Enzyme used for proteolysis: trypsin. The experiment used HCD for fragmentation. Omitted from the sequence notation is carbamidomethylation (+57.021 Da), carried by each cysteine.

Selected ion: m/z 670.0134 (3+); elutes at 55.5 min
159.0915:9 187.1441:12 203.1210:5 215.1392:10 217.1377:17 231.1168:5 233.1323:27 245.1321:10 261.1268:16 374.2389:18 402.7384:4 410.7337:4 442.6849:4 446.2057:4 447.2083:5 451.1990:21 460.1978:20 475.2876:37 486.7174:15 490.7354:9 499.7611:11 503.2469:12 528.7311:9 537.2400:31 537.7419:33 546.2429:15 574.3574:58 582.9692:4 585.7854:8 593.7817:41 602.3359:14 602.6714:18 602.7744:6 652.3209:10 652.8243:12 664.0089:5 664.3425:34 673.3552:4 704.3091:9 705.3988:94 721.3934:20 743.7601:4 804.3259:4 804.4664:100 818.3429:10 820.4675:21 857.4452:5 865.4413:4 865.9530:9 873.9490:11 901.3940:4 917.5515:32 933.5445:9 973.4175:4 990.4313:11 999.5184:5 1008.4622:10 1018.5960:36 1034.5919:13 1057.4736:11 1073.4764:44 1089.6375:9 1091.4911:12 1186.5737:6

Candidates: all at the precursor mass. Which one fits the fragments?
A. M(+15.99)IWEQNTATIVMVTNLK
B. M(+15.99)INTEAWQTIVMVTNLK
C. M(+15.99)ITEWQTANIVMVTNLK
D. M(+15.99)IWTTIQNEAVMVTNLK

Choice A, M(+15.99)IWEQNTATIVMVTNLK. The counts of b and y ions that match are 15 for A, 11 for B, 10 for C and 8 for D.

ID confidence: very high, 99%
Fragment annotation: [(159.0915, "W immonium"), (187.1441, "internal TI-CO"), (203.1210, "internal VM-CO"), (215.1392, "internal TI"), (231.1168, "internal VM"), (233.1323, "a_2+"), (261.1268, "b_2+"), (374.2389, "y_3+"), (402.7384, "y_7++"), (446.2057, "internal MVTN"), (447.2083, "b_3+"), (475.2876, "y_4+"), (574.3574, "y_5+"), (664.0089, "precursor-H2O+++"), (664.3425, "precursor-NH3+++"), (704.3091, "b_5+"), (705.3988, "y_6+"), (804.4664, "y_7+"), (818.3429, "b_6+"), (865.4413, "y_15-H2O++"), (865.9530, "y_15-NH3++"), (901.3940, "b_7-H2O+"), (917.5515, "y_8+"), (973.4175, "b_8-NH3+"), (990.4313, "b_8+"), (1018.5960, "y_9+"), (1073.4764, "b_9-H2O+"), (1089.6375, "y_10+"), (1091.4911, "b_9+"), (1186.5737, "b_10-H2O+")]